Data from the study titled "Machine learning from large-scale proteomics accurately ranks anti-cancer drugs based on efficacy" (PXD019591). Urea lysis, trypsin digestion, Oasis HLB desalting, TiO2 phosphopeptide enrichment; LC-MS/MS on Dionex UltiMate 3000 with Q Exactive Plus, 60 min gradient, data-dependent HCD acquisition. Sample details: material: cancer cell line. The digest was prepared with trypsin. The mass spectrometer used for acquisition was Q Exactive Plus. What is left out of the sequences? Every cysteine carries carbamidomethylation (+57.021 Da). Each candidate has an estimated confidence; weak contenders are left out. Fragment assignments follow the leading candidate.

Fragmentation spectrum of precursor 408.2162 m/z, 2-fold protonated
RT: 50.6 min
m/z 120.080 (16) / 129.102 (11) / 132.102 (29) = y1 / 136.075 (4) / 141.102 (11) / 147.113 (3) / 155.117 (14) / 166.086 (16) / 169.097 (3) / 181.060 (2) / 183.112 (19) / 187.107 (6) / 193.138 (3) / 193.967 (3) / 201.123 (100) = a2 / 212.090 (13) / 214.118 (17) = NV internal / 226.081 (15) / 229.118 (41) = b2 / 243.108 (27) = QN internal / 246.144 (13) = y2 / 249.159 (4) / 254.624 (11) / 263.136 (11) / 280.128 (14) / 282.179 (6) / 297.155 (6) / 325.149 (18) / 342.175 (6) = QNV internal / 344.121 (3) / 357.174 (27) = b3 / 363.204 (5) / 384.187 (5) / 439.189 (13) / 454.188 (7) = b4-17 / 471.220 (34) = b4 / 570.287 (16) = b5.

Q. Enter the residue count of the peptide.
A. 7 residues in total.

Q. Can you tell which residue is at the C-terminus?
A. The residue is leucine or isoleucine (L/I).

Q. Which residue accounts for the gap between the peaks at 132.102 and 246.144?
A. The interval measures 114.042 and matches asparagine (N), residue mass 114.043.

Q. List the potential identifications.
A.
- DLQNVNI: 95%

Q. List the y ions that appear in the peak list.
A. y1 and y2.

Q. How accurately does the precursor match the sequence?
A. Compared with the calculated m/z (408.2165), the error amounts to -0.8 ppm.

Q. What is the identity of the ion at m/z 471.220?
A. m/z 471.220 is b4: the first 4 residues (DLQN), charge 1+.

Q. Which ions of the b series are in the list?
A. b2, b3, b4 and b5.